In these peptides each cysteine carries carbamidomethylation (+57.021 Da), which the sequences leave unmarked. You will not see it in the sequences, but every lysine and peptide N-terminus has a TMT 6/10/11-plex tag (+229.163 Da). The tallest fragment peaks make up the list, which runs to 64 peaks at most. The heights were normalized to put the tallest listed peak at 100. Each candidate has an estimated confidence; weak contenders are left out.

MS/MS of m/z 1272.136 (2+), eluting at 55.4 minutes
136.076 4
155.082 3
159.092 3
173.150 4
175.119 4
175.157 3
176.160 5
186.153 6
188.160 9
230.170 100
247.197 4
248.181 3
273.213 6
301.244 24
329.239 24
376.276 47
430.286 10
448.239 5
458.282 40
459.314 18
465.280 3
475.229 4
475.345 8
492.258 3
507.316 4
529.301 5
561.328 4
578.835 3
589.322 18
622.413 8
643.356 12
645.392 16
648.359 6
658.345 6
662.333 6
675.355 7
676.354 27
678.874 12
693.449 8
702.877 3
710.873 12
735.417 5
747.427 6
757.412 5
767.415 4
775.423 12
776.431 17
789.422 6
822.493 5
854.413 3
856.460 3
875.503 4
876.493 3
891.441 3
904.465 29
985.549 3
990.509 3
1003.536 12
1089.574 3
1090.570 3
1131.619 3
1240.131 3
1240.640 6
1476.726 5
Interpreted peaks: 376.276 -> y1 | 507.316 -> y2 | 329.239 -> b1 | 458.282 -> b2 | 589.322 -> b3 | 676.354 -> b4 | 775.423 -> b5 | 904.465 -> b6 | 1003.536 -> b7 | 1090.570 -> b8 | 776.431 -> y4-64 | 875.503 -> y5-64 | 1131.619 -> y8-64 | 658.345 -> b4-18 | 757.412 -> b5-18 | 301.244 -> a1 | 430.286 -> a2 | 561.328 -> a3 | 648.359 -> a4 | 747.427 -> a5 | 1240.131 -> precursor-64^2+ | 159.092 -> immonium W | 230.170 -> tag ion | 1240.640 -> precursor-64^2+ isotope
Match: VEMSVEVSEEGAQVM[+15.9949]WMK [high, 98%]
Mods: oxidation on M15 | Intensity explained: 64% | Taxon: Mus musculus | Observed mass: 2542.257 Da | Stretches of unproven order: E9-W16

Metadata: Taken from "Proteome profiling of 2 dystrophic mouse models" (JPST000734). The sample derives from Mus musculus. The sample: strain: C57BL/6 background; material: tibialis anterior muscle; health: mixed: healthy and Duchenne muscular dystrophy models; multiplexed genotypes: wild type, mdx, mdx52 (3 mice each); fraction: IEF fraction 24. The protein sample was treated with trypsin for digestion. Fragment spectra were generated by HCD and measured on Q Exactive.